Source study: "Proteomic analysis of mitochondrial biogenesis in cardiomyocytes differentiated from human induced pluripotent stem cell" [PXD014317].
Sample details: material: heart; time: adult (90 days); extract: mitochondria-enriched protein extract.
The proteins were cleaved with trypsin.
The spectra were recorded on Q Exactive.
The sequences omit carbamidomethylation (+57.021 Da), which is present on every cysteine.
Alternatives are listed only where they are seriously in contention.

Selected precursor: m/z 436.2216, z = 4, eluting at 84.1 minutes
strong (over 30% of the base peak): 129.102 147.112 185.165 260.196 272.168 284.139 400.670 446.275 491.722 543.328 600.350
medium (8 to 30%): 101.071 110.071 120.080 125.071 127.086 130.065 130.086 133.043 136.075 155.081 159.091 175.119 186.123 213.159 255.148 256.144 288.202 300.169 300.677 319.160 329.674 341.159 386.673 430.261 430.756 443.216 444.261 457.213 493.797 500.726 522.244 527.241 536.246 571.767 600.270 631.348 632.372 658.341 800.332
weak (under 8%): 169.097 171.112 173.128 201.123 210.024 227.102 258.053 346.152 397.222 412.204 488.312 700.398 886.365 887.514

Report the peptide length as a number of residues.
Number of residues: 16.

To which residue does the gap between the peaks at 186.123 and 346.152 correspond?
For a gap of 160.029, the match is cysteine (C) with carbamidomethylation, with residue mass 160.031.

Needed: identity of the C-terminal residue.
Lysine, i.e. K.

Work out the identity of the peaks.
- imm H, 110.071
- int. GP-28, 127.086
- y(1)-18, 129.102
- y(1)-17, 130.086
- imm C(cam), 133.043
- y(1), 147.112
- int. GP, 155.081
- imm W, 159.091
- b(2)-17, 169.097
- int. IS-28, 173.128
- b(2), 186.123
- int. IS, 201.123
- int. PW-28, 256.144
- y(2), 260.196
- y(4)^2, 272.168
- int. PW, 284.139
- int. WL, 300.169
- y(5)^2, 300.677
- int. GPW, 341.159
- b(3), 346.152
- int. PWL, 397.222
- b(7)^2, 400.670
- y(3), 446.275
- b(8)^2, 457.213
- b(9)-18^2, 491.722
- b(9)^2, 500.726
- b(10)-18^2, 527.241
- b(10)^2, 536.246
- y(4), 543.328
- b(11)^2, 571.767
- b(12)^2, 600.270
- y(5), 600.350
- b(7), 800.332

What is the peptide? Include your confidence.
#1 GKCTTDHISAAGPWLK, confident